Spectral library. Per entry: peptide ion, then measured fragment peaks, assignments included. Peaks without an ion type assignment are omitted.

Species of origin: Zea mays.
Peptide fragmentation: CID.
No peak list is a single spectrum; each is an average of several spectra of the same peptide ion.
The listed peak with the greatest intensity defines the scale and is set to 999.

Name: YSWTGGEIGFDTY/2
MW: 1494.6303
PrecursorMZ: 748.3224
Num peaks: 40
217.08 144 int DT
283.12 562 y2
320.12 195 int GFD
375.16 249 int SWT
380.14 256 y3-H2O
398.15 276 y3
419.16 378 b3-H2O
421.16 540 int GFDT
433.20 335 int IGFD
520.21 264 b4-H2O
527.21 219 y4-H2O
538.22 500 b4
545.22 248 y4
567.24 114 a5
577.23 149 b5-H2O
584.23 532 y5-H2O
585.24 112 y5-H2O 13C
595.23 290 b5
602.24 365 y5
603.25 222 y5 13C
652.25 230 b6
697.31 218 y6-H2O
715.32 725 y6
753.31 298 a7
763.29 356 b7-H2O
781.30 999 b7
866.39 388 a8
876.37 442 b8-H2O
894.39 721 b8
933.40 258 b9-H2O
934.40 279 b9-H2O 13C
940.39 470 y9-H2O
951.40 535 b9
958.41 121 y9
1041.43 145 y10-H2O
1070.48 143 a10
1080.45 135 b10-H2O
1098.47 224 b10
1213.51 259 b11
1314.54 180 b12
Estimated confidence: high

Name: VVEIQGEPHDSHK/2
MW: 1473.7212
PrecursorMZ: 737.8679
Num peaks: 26
328.18 414 b3
371.20 129 y3
413.27 107 a4
441.26 236 b4
470.25 58 int VEIQ
486.22 93 y4
517.73 87 y9(2+)
569.32 161 b5
574.27 309 y10(2+)
626.34 99 b6
629.79 185 y11-H2O(2+)
638.79 413 y11(2+)
688.32 196 y12(2+)
702.32 98 y6-H2O
720.33 999 y6
728.85 152 precursor-H2O(2+)
729.35 166 precursor-NH3(2+)
755.38 155 b7
849.37 135 y7
888.38 105 y8-H2O
906.39 904 y8
1016.44 108 y9-H2O
1017.42 255 y9-NH3
1034.45 548 y9
1147.53 183 y10
1276.58 114 y11
Estimated confidence: high

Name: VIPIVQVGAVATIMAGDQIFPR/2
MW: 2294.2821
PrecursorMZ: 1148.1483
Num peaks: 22
272.17 180 y2
310.21 229 b3
419.23 370 y3
423.29 164 b4
522.36 362 b5
537.33 362 int PIVQV
650.41 239 b6
749.48 893 b7
806.51 362 b8
832.42 444 y7
877.54 394 b9
878.54 401 b9 13C
903.46 326 y8
904.45 226 y8 13C
976.61 364 b10
1034.50 561 y9
1042.06 999 y20(2+)
1047.65 292 b11
1048.64 197 b11 13C
1244.77 177 b13-NH3
1319.67 302 y12
1546.79 101 y15
Estimated confidence: high